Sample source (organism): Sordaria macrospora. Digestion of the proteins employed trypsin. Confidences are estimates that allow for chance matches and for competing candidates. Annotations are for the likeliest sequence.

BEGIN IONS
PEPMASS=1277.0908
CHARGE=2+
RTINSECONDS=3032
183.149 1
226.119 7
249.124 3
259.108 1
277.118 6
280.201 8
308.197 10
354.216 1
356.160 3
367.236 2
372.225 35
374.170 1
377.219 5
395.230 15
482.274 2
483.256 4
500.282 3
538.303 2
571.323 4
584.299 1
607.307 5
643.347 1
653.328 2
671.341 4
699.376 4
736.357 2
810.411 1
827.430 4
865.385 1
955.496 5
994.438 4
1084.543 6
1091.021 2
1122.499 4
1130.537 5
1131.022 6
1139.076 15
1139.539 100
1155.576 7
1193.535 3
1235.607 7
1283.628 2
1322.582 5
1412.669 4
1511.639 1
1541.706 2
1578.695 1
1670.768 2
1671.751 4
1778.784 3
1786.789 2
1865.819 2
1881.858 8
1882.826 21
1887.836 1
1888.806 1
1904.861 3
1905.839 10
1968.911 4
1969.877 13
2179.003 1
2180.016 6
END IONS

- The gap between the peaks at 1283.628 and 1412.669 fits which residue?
  Subtraction gives 129.041, which matches the residue mass of glutamate (E) (129.043).

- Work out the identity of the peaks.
  249.124 a2, 259.108 b2-H2O, 277.118 b2, 308.197 internal-PPI, 354.216 y3-H2O, 356.160 b3-H2O, 372.225 y3, 374.170 b3, 395.230 internal-PPIS, 482.274 y4-H2O, 483.256 y4-NH3, 500.282 y4, 571.323 y5, 584.299 b5, 607.307 internal-PPISPD, 643.347 a6, 653.328 b6-H2O, 671.341 b6, 699.376 y6, 810.411 y7-NH3, 827.430 y7, 955.496 y8, 994.438 b9-H2O, 1084.543 y9, 1130.537 y20-NH3++, 1155.576 y10, 1283.628 y11, 1412.669 y12, 1541.706 y13, 1670.768 y14, 1865.819 y16-NH3, 1882.826 y16, 1969.877 y17, 2180.016 y19

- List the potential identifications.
  EFPPISPDEEEQAEQQQAQPQK
Posterior probability: 99%

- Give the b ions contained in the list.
  b2, b3, b5 and b6.